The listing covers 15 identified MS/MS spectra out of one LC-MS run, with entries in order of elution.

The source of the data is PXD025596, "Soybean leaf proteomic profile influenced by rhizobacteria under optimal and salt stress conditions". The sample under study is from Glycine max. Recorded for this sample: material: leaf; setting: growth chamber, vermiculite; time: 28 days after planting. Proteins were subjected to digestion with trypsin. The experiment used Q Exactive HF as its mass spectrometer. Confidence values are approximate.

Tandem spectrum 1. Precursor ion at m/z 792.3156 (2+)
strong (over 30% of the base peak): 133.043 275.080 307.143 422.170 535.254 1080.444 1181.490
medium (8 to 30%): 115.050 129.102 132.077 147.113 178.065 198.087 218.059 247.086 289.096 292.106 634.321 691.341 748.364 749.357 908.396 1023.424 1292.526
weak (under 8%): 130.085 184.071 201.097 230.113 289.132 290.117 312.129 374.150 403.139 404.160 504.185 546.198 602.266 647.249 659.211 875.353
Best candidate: GGC[Carbamidomethyl]QTGDC[Carbamidomethyl]GGVLDC[Carbamidomethyl]K (99%)
Mods: carbamidomethylation on C3, carbamidomethylation on C8 and carbamidomethylation on C14 | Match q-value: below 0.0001
Ions assigned:
* 307.143 = y(2)
* 133.043 = imm C(cam)
* 275.080 = b(3)
* 535.254 = y(4)
* 422.170 = y(3)
* 1080.444 = y(10)
* 1181.490 = y(11)
* 289.096 = internal C[Carbamidomethyl]Q
* 908.396 = y(8)
* 748.364 = y(7)
* 247.086 = a(3)
* 691.341 = y(6)
* 1023.424 = y(9)
* 115.050 = b(2)
* 147.113 = y(1)
* 218.059 = internal GC[Carbamidomethyl]
* 1292.526 = y(12)-NH3
* 634.321 = y(5)
* 129.102 = y(1)-H2O
* 374.150 = internal C[Carbamidomethyl]GGV
* 504.185 = b(5)
* 230.113 = internal QT
* 290.117 = y(2)-NH3
* 403.139 = b(4)
* 289.132 = y(2)-H2O
* 130.085 = y(1)-NH3
* 404.160 = y(3)-H2O
* 659.211 = b(7)-NH3

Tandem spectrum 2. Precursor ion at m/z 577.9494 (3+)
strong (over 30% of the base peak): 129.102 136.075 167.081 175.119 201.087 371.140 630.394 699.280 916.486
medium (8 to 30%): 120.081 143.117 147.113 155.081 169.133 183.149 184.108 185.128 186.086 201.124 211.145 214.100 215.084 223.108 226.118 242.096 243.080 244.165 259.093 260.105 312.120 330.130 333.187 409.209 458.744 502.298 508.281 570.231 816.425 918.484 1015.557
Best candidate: QMQAEEVGGGDKEVVR (90%)
Mods: none | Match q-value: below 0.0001 | Taxon: Glycine max
Ions assigned:
* 916.486 = y(9)
* 175.119 = y(1)
* 371.140 = b(3)-NH3
* 699.280 = b(6)-H2O
* 630.394 = y(5)
* 201.087 = internal AE
* 502.298 = y(4)
* 458.744 = y(9)^2+
* 508.281 = y(10)^2+
* 259.093 = internal EE
* 1015.557 = y(10)
* 243.080 = b(2)-NH3
* 330.130 = internal AEE
* 570.231 = b(5)-H2O
* 242.096 = b(2)-H2O
* 260.105 = b(2)
* 312.120 = internal AEE-H2O

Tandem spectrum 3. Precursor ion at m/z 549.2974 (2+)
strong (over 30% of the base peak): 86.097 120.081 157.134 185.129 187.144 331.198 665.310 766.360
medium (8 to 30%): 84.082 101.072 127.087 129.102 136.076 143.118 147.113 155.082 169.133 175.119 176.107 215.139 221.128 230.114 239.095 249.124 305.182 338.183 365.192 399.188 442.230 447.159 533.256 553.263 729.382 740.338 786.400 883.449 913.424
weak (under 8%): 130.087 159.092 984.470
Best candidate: TLPGPVSDPSK (99%)
Mods: none | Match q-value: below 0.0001
Ions assigned:
* 86.097 = imm L/I
* 187.144 = a(2)
* 331.198 = y(3)
* 786.400 = y(8)
* 553.263 = internal PGPVSD
* 883.449 = y(9)
* 442.230 = y(9)^2+
* 129.102 = y(1)-H2O
* 147.113 = y(1)
* 729.382 = y(7)
* 215.139 = b(2)
* 84.082 = imm K-NH3
* 365.192 = y(7)^2+
* 533.256 = y(5)
* 399.188 = internal PVSD
* 130.087 = y(1)-NH3
Likely interfering peptide: LAFTGSTDTGK, charge 2, m/z 549.28; its peaks: b(2) 185.129, y(3) 305.182, y(7) 665.310, y(8) 766.360, y(9) 913.424, y(10) 984.470

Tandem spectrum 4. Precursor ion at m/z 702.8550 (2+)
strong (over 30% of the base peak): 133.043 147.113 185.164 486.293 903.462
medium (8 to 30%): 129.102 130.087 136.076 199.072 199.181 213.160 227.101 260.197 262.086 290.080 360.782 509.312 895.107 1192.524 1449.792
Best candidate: IVC[Carbamidomethyl]ETTQSPELK (90%)
Mods: carbamidomethylation on C3 | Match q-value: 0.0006
Ions assigned:
* 185.164 = a(2)
* 486.293 = y(4)
* 133.043 = imm C(cam)
* 147.113 = y(1)
* 130.087 = y(1)-NH3
* 290.080 = internal C[Carbamidomethyl]E
* 213.160 = b(2)
* 129.102 = y(1)-H2O
* 260.197 = y(2)
* 262.086 = internal C[Carbamidomethyl]E-CO
* 227.101 = internal PE

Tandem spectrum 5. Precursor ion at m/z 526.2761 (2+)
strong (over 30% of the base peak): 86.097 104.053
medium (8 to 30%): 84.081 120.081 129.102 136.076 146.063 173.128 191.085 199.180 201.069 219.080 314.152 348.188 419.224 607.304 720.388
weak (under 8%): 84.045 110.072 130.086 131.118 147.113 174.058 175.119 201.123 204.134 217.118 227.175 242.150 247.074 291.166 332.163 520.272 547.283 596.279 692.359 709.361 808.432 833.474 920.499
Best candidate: MSILSTAGSGK (99%)
Mods: none | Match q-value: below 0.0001
Ions assigned:
* 86.097 = imm L/I
* 104.053 = imm M
* 607.304 = y(7)
* 720.388 = y(8)
* 219.080 = b(2)
* 314.152 = b(3)-H2O
* 191.085 = a(2)
* 348.188 = y(4)
* 129.102 = y(1)-H2O
* 201.069 = b(2)-H2O
* 419.224 = y(5)
* 199.180 = internal IL-CO
* 84.081 = imm K-NH3
* 173.128 = internal SI-CO
* 920.499 = y(10)
* 291.166 = y(3)
* 520.272 = y(6)
* 201.123 = internal SI
* 147.113 = y(1)
* 204.134 = y(2)
* 833.474 = y(9)
* 332.163 = b(3)
* 130.086 = y(1)-NH3
* 227.175 = internal IL

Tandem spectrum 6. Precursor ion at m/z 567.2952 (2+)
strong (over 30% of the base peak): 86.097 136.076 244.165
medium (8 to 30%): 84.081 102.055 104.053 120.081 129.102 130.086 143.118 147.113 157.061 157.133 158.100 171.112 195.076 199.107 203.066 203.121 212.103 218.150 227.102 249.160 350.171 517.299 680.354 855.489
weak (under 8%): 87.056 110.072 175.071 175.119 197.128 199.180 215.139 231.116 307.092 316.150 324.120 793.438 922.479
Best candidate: NPELYGELAK (99%)
Mods: none | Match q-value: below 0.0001
Ions assigned:
* 86.097 = imm L/I
* 136.076 = imm Y
* 129.102 = y(1)-H2O
* 147.113 = y(1)
* 84.081 = imm K-NH3
* 218.150 = y(2)
* 680.354 = y(6)
* 517.299 = y(5)
* 130.086 = y(1)-NH3
* 195.076 = b(2)-NH3
* 212.103 = b(2)
* 199.107 = internal PE-CO
* 102.055 = imm E
* 227.102 = internal PE
* 793.438 = y(7)
* 324.120 = b(3)-NH3
* 87.056 = a(1)
* 922.479 = y(8)

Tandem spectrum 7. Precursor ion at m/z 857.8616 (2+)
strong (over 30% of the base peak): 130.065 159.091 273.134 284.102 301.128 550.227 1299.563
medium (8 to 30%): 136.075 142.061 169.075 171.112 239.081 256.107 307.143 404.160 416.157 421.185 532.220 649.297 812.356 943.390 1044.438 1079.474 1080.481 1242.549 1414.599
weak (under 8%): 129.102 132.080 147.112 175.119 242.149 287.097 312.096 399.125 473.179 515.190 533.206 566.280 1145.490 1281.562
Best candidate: NWDGPTTMYVENC[Carbamidomethyl]K (99%)
Mods: carbamidomethylation on C13 | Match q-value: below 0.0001
Ions assigned:
* 273.134 = a(2)
* 284.102 = b(2)-NH3
* 301.128 = b(2)
* 159.091 = imm W
* 550.227 = y(4)
* 1299.563 = y(11)
* 812.356 = y(6)
* 421.185 = y(3)
* 1414.599 = y(12)
* 649.297 = y(5)
* 307.143 = y(2)
* 943.390 = y(7)
* 1044.438 = y(8)
* 1242.549 = y(10)
* 532.220 = y(4)-H2O
* 136.075 = imm Y
* 416.157 = b(3)
* 404.160 = y(3)-NH3
* 147.112 = y(1)
* 1145.490 = y(9)
* 129.102 = y(1)-H2O
* 473.179 = b(4)
* 1281.562 = y(11)-H2O
* 399.125 = b(3)-NH3
* 533.206 = y(4)-NH3

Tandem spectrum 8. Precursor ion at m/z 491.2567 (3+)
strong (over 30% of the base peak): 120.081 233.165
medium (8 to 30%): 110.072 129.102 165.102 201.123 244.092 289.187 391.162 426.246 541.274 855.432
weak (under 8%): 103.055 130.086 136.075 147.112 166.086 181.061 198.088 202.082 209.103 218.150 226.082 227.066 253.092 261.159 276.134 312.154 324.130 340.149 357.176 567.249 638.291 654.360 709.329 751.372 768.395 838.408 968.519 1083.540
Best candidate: LFQDISNLDHAAK (99%)
Mods: none | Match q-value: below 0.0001
Ions assigned:
* 120.081 = imm F
* 233.165 = a(2)
* 201.123 = y(2)-NH3
* 855.432 = y(8)
* 244.092 = internal QD
* 426.246 = y(4)
* 110.072 = imm H
* 541.274 = y(5)
* 289.187 = y(3)
* 129.102 = y(1)-H2O
* 391.162 = internal FQD
* 654.360 = y(6)
* 147.112 = y(1)
* 768.395 = y(7)
* 261.159 = b(2)
* 276.134 = internal FQ
* 218.150 = y(2)
* 130.086 = y(1)-NH3
* 1083.540 = y(10)
* 209.103 = internal HA
* 202.082 = internal SN
* 324.130 = internal DHA
* 838.408 = y(8)-NH3
* 968.519 = y(9)
* 751.372 = y(7)-NH3
* 357.176 = internal QDI
* 253.092 = internal DH

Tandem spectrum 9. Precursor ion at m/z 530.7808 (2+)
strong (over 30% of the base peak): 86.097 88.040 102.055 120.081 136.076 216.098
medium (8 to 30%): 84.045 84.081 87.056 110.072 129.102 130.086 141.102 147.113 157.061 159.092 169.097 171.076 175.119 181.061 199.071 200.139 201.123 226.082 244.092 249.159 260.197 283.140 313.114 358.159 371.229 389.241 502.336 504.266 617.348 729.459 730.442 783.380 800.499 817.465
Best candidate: NESLIDELK (99%)
Mods: none | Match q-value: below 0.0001
Ions assigned:
* 86.097 = imm L/I
* 216.098 = a(2)
* 88.040 = imm D
* 102.055 = imm E
* 147.113 = y(1)
* 817.465 = y(7)
* 129.102 = y(1)-H2O
* 244.092 = b(2)
* 504.266 = y(4)
* 617.348 = y(5)
* 87.056 = a(1)
* 260.197 = y(2)
* 226.082 = b(2)-H2O
* 84.081 = imm K-NH3
* 358.159 = internal IDE
* 371.229 = y(3)-H2O
* 130.086 = y(1)-NH3
* 313.114 = b(3)-H2O
* 201.123 = internal SL
* 84.045 = imm E-H2O
* 389.241 = y(3)

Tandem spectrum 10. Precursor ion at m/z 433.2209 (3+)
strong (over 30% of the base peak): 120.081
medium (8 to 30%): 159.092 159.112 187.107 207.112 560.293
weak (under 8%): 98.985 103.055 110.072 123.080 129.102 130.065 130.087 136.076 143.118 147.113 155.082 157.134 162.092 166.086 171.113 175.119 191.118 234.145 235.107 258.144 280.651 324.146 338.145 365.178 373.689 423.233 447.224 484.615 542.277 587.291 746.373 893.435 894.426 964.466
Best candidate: FSVAFWHTFR (99%)
Mods: none | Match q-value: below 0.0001
Ions assigned:
* 120.081 = imm F
* 159.112 = internal SV-CO
* 159.092 = imm W
* 560.293 = y(4)
* 187.107 = internal SV
* 207.112 = a(2)
* 175.119 = y(1)
* 746.373 = y(5)
* 110.072 = imm H
* 423.233 = y(3)
* 258.144 = internal SVA
* 143.118 = internal VA-CO
* 893.435 = y(6)
* 280.651 = y(4)^2+
* 365.178 = y(5)-NH3^2+
* 235.107 = b(2)
* 542.277 = y(4)-H2O
* 373.689 = y(5)^2+
* 171.113 = internal VA
* 324.146 = internal WH
* 447.224 = y(6)^2+

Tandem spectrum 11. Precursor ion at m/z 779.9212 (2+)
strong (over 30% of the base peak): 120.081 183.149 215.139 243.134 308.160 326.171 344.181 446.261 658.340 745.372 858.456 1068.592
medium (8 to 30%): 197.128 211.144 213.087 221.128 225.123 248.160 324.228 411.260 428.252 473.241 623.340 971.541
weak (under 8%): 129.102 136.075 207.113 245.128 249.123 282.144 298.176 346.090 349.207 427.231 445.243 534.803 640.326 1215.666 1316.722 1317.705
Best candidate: EITFPILSPDPTTK (99%)
Mods: none | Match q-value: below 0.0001 | Taxon: Glycine max
Ions assigned:
* 446.261 = y(4)
* 1068.592 = y(10)
* 326.171 = b(3)-H2O
* 215.139 = a(2)
* 658.340 = y(6)
* 745.372 = y(7)
* 858.456 = y(8)
* 183.149 = internal PI-CO
* 243.134 = b(2)
* 120.081 = imm F
* 344.181 = b(3)
* 211.144 = internal PI
* 225.123 = b(2)-H2O
* 221.128 = internal TF-CO
* 428.252 = y(4)-H2O
* 623.340 = internal PILSPD
* 324.228 = internal PIL
* 971.541 = y(9)
* 473.241 = b(4)-H2O
* 411.260 = internal PILS
* 213.087 = internal PD
* 248.160 = y(2)
* 249.123 = internal TF
* 1215.666 = y(11)
* 129.102 = y(1)-H2O
* 534.803 = y(10)^2+
* 298.176 = internal LSP
* 640.326 = y(6)-H2O
* 245.128 = internal FP
* 349.207 = y(3)

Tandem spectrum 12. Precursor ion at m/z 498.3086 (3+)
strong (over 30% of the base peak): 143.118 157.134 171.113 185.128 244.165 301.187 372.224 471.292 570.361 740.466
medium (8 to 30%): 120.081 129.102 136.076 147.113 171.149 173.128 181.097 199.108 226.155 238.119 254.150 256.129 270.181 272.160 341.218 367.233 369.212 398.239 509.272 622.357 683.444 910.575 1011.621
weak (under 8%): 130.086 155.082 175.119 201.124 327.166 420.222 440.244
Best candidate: ALSLPTGIGIVVAGPK (99%)
Mods: none | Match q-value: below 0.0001
Ions assigned:
* 157.134 = a(2)
* 740.466 = y(8)
* 570.361 = y(6)
* 372.224 = y(4)
* 301.187 = y(3)
* 471.292 = y(5)
* 143.118 = internal GI-CO
* 244.165 = y(2)
* 185.128 = b(2)
* 171.113 = internal GI
* 254.150 = b(3)-H2O
* 341.218 = internal GIGI
* 256.129 = internal PTG
* 173.128 = internal LS-CO
* 199.108 = internal PT
* 238.119 = internal PTG-H2O
* 272.160 = b(3)
* 129.102 = y(1)-H2O
* 910.575 = y(10)
* 270.181 = internal GIV
* 147.113 = y(1)
* 683.444 = y(7)
* 369.212 = internal LPTG
* 622.357 = b(7)-H2O
* 1011.621 = y(11)
* 181.097 = internal PT-H2O
* 367.233 = b(4)-H2O
* 226.155 = y(2)-H2O
* 201.124 = internal LS
* 155.082 = internal GP
* 130.086 = y(1)-NH3

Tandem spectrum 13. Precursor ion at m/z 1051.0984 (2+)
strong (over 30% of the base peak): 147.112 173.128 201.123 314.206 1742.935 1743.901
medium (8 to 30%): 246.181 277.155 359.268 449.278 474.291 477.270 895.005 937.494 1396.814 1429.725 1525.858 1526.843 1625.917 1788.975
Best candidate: SLLYVETADRPGLLVDLVK (99%)
Mods: none | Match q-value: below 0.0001
Ions assigned:
* 314.206 = b(3)
* 201.123 = b(2)
* 173.128 = a(2)
* 1742.935 = b(16)
* 147.112 = y(1)
* 1525.858 = y(14)
* 246.181 = y(2)
* 449.278 = a(4)
* 1396.814 = y(13)
* 474.291 = y(4)
* 477.270 = b(4)
* 359.268 = y(3)
* 277.155 = internal LY

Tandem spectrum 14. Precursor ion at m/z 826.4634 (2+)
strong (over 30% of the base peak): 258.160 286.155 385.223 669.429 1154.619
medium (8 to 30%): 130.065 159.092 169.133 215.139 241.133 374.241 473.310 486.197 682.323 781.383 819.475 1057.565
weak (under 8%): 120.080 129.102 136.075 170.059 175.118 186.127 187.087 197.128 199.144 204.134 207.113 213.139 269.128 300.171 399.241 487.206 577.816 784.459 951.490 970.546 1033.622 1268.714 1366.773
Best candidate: WVVLPSWDPVVGLGK (99%)
Mods: none | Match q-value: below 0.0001
Ions assigned:
* 286.155 = b(2)
* 258.160 = a(2)
* 385.223 = b(3)
* 669.429 = y(7)
* 1154.619 = y(11)
* 159.092 = imm W
* 486.197 = internal PSWD
* 374.241 = y(4)
* 473.310 = y(5)
* 169.133 = internal PV-CO
* 1057.565 = y(10)
* 682.323 = internal PSWDPV
* 204.134 = y(2)
* 197.128 = internal PV
* 784.459 = y(8)
* 577.816 = y(11)^2+
* 129.102 = y(1)-H2O
* 970.546 = y(9)
* 1366.773 = y(13)
* 199.144 = internal VV

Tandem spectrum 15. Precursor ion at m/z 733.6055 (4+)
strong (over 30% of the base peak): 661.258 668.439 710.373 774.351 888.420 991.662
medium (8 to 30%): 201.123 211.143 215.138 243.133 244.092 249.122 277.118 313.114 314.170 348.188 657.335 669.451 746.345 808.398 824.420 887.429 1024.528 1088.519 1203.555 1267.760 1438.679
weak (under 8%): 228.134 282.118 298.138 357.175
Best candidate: GHSYSEIINESVIEAVDSLNPFM[Oxidation]HAR (90%)
Mods: oxidation on M23 | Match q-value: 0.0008
Ions assigned:
* 774.351 = b(7)
* 710.373 = y(6)-CH4SO
* 661.258 = b(6)
* 888.420 = y(7)
* 887.429 = b(8)
* 1203.555 = y(10)
* 1024.528 = y(9)-CH4SO
* 314.170 = internal IEA
* 824.420 = y(7)-CH4SO
* 808.398 = y(14)^2+
* 1088.519 = y(9)
* 746.345 = a(7)
* 357.175 = internal INE
* 282.118 = b(3)